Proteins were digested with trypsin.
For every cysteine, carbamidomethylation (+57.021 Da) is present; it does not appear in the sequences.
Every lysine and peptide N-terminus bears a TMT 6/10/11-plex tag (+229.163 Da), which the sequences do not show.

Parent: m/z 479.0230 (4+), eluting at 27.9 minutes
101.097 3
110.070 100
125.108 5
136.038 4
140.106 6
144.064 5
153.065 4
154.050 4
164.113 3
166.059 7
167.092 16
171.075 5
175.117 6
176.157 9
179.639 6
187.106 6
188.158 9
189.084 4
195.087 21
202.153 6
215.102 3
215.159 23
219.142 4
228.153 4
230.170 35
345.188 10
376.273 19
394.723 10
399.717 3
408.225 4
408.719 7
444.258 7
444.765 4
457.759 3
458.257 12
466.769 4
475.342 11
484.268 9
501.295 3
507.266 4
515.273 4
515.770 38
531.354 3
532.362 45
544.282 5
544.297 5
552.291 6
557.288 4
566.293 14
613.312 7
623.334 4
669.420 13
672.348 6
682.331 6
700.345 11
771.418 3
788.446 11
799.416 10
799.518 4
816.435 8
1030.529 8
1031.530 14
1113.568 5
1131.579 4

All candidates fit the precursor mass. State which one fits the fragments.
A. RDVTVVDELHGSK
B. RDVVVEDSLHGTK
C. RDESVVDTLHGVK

Chosen: C (RDESVVDTLHGVK). Matched b and y ions: 3 for A, 2 for B and 12 for C.

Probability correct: 99%
Assigned peaks: 110.07 imm. H | 167.09 internal HG-CO | 187.11 internal SV | 195.09 internal HG | 215.10 internal VD | 230.17 tag ion | 376.27 y1 | 399.72 b5-H2O^2+ | 408.72 b5^2+ | 458.26 b6^2+ | 475.34 y2 | 484.27 b2-NH3 | 501.30 b2 | 515.77 b7^2+ | 532.36 y3 | 557.29 b8-H2O^2+ | 566.29 b8^2+ | 613.31 b3-NH3 | 669.42 y4 | 700.35 b4-NH3 | 788.45 a5 | 799.42 b5-NH3 | 816.44 b5 | 1030.53 b7 | 1113.57 b8-H2O | 1131.58 b8